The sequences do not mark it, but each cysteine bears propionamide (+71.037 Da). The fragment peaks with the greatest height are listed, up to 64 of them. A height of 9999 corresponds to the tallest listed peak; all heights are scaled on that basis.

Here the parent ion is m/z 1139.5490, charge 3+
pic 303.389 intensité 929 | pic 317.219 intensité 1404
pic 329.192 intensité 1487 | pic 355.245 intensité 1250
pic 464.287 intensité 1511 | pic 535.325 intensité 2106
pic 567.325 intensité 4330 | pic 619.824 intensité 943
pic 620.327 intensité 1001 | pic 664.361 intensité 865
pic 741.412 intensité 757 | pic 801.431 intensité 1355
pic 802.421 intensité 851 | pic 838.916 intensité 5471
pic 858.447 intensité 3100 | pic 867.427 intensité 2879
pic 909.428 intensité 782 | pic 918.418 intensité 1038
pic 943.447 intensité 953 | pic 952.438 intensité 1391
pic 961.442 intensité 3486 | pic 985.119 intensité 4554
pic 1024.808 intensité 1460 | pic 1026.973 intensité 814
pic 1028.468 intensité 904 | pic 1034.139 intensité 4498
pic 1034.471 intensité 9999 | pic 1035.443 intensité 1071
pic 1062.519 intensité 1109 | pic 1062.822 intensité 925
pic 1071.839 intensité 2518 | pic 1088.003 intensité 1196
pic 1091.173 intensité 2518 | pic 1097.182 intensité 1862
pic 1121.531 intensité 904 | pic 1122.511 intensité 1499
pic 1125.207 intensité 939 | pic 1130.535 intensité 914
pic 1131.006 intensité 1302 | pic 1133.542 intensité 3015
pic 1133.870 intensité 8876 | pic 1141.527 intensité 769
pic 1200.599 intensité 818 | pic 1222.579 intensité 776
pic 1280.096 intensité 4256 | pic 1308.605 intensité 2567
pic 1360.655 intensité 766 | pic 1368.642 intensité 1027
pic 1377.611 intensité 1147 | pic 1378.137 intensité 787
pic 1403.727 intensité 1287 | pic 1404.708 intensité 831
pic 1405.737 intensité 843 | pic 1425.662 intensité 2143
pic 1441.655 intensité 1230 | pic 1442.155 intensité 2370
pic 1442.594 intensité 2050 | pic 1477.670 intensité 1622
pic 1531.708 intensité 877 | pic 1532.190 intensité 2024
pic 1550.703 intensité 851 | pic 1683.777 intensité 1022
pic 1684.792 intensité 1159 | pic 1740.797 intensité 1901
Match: unidentified
Measured neutral mass: 3415.625 Da

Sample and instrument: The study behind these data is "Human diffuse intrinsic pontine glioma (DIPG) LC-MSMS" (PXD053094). Source organism: Homo sapiens. Sample details: material: anti-Flag immunoprecipitate from whole-cell lysate; extract: Flag affinity pull-down, SDS-PAGE gel bands. Protease for the digest: trypsin. Measured on Q Exactive HF (HCD).